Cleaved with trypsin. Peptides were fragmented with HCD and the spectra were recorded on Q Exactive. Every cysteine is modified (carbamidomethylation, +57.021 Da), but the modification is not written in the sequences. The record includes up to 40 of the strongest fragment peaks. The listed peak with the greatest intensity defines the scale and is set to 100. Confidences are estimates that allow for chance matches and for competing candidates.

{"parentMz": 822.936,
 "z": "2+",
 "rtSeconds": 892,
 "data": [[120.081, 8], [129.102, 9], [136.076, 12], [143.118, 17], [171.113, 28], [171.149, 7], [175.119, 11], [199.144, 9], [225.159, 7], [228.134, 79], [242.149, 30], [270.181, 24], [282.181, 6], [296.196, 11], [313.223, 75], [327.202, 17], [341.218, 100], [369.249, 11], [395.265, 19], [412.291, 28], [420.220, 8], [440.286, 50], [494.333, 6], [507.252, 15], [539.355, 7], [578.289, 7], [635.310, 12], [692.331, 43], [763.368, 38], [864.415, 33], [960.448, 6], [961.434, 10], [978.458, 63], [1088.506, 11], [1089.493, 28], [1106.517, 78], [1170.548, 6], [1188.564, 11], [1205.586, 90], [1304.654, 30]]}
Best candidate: VAGLVVQNTAGGASGSTR
ID confidence: high, 99%
Lower-ranked matches: n/a
Mods: none; Molecular formula: C67H117N23O25; Explained intensity: 92%; Backbone bonds with an ion: 14 of 17; Measured neutral mass: 1643.857 Da; Order taken from the database: V1-A2, G15-T17
Assignments: 175.119 [y1], 420.220 [y4], 507.252 [y5], 578.289 [y6], 635.310 [y7], 692.331 [y8], 763.368 [y9], 864.415 [y10], 978.458 [y11], 1106.517 [y12], 1205.586 [y13], 1304.654 [y14], 171.113 [b2], 228.134 [b3], 341.218 [b4], 440.286 [b5], 539.355 [b6], 960.448 [y11-H2O], 961.434 [y11-NH3], 1088.506 [y12-H2O], 1089.493 [y12-NH3], 1188.564 [y13-NH3], 143.118 [a2], 313.223 [a4], 412.291 [a5], 171.149 [internal VV-CO], 199.144 [internal VV], 242.149 [internal AGL], 270.181 [internal GLV], 327.202 [internal VVQ], 369.249 [internal GLVV]